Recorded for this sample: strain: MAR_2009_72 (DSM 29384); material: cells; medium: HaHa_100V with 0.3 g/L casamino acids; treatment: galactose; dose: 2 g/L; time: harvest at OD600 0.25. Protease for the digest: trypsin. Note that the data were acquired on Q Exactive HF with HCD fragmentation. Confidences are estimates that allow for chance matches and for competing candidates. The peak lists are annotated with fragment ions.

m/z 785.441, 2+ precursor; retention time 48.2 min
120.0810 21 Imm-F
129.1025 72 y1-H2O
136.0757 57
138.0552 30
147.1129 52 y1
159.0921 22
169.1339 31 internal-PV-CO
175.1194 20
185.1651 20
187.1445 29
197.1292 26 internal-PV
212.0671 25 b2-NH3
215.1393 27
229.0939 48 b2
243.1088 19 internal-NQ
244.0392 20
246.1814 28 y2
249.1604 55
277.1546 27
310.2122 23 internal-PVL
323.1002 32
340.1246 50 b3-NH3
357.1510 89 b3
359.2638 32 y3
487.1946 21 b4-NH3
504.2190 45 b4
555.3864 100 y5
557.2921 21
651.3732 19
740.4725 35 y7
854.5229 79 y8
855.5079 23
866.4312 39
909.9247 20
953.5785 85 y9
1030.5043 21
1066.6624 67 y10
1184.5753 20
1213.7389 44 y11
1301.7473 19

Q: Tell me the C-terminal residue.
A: K (lysine).

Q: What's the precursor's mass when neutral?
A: It comes to 1568.867 Da, via (m/z − 1.00728) × 2.

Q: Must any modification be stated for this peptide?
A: Modifications to report: none.

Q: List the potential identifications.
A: {"NNQFLVNGQPVLVK": "99%"}